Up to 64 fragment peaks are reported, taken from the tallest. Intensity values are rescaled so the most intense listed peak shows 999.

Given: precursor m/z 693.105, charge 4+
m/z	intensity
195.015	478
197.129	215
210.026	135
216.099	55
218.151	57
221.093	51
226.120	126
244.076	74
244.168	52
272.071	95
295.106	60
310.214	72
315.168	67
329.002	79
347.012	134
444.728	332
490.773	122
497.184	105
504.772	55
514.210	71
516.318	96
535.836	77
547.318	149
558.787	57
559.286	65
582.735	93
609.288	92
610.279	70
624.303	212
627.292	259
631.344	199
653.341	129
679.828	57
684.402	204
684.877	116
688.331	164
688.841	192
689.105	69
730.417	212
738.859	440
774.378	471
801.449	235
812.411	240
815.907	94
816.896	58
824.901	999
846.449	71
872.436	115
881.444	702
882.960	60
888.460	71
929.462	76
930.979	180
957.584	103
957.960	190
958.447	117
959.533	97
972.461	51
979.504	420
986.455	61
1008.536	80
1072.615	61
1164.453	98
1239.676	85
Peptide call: (pyro)-QC(cam)NKLGKPVITATQMLDSMQRNPR 99%
Mods: cyclisation to pyroglutamate on the N-terminus and carbamidomethylation on C2 | Elemental formula: C115H197N37O36S3 | Theoretical neutral mass: 2768.3884 Da | Intensity explained: 57% | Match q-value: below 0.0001 | Protein's organism: Staphylococcus aureus | Neutral mass: 2768.391 Da
Matched peaks:
- y14^2+, 824.90
- y15^2+, 881.44
- y13^2+, 774.38
- y12^2+, 738.86
- y17^2+, 979.50
- y7^2+, 444.73
- b5, 627.29
- b7, 812.41
- internal PV, 197.13
- y10^2+, 624.30
- y16^2+, 930.98
- y11^2+, 688.33
- y17^3+, 653.34
- y15-H2O^2+, 872.44
- b4-NH3, 497.18
- b2, 272.07
- b5-H2O, 609.29
- b9, 1008.54
- a2, 244.08
- internal PVI, 310.21
- b4, 514.21
- y9^2+ 13C, 559.29
- y8-NH3, 986.46
- y11-NH3^2+, 679.83
- y9^2+, 558.79
- b9^2+, 504.77

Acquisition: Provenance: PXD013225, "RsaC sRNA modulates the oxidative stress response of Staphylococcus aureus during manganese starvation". The sample was obtained from Staphylococcus aureus. Recorded for this sample: material: cytoplasmic proteins; method: label-free nanoLC-MS/MS. For digestion, trypsin was used.